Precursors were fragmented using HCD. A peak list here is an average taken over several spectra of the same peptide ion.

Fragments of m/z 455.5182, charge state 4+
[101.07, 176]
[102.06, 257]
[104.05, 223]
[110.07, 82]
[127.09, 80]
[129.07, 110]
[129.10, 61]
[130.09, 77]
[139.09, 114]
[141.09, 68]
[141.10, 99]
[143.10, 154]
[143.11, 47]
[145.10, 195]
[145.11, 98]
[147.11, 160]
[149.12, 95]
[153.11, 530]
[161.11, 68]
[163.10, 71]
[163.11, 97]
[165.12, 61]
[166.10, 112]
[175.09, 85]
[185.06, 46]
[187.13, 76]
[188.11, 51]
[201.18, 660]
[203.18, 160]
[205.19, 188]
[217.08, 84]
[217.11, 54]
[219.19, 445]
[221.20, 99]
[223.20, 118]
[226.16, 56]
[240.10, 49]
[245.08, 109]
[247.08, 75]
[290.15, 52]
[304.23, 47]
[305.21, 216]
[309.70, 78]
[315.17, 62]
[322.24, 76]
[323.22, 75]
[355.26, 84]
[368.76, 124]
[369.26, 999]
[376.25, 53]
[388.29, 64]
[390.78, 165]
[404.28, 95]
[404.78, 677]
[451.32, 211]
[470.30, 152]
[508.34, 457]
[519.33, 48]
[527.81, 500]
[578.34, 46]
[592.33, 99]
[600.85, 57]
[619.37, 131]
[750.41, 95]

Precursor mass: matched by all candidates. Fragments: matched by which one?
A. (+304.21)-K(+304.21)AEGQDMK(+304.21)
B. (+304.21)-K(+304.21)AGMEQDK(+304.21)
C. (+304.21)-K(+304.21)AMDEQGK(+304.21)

Candidate C. How many b and y ions does each candidate match? 5 for A, 4 for B and 8 for C.

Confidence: 0.99
Explained peaks:
- imm Q, 101.07
- imm E, 102.06
- imm M, 104.05
- y(1)²⁺, 226.16
- whole tag, 305.21
- b(1)²⁺, 369.26
- b(2)²⁺, 404.78
- y(1), 451.32
- b(3)²⁺, 470.30
- y(2), 508.34
- b(4)²⁺, 527.81
- b(5)²⁺, 592.33
- y(3)-NH3, 619.37